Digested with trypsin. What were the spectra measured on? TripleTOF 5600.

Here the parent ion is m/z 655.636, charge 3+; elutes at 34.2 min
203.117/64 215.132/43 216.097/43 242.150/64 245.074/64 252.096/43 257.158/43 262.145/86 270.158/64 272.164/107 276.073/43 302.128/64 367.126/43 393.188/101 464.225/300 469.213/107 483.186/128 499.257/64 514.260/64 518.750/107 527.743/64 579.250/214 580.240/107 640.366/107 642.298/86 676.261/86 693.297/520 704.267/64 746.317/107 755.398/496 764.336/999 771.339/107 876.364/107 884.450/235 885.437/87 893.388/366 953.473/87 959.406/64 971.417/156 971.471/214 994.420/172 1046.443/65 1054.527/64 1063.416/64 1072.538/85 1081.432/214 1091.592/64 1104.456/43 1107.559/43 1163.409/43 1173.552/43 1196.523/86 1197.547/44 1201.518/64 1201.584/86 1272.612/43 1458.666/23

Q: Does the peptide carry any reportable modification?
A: No modifications to list.

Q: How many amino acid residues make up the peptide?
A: 17 amino acid residues.

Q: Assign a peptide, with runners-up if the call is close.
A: LQRELDESTEANDAMSR (prob. 0.99)

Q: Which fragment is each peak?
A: 393.19 [y3], 464.23 [y4], 579.25 [y5], 693.30 [y6], 764.34 [y7], 893.39 [y8], 994.42 [y9], 242.15 [b2], 640.37 [b5], 755.40 [b6], 884.45 [b7], 971.47 [b8], 1072.54 [b9], 1201.58 [b10], 1272.61 [b11], 676.26 [y6-17], 746.32 [y7-18], 876.36 [y8-17], 953.47 [b8-18], 1054.53 [b9-18], 245.07 [int(DE)], 514.26 [int(RELD)]

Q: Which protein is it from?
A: Myosin heavy chain 11 (LOC110485728, A0A8C7P4U3), residues 1908 to 1924 (shared; other genes: 1).

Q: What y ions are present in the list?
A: y3, y4, y5, y6, y7, y8 and y9.

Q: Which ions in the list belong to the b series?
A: b2, b5, b6, b7, b8, b9, b10 and b11.

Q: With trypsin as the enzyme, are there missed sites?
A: Missed cleavages: 1; C-terminal to R3.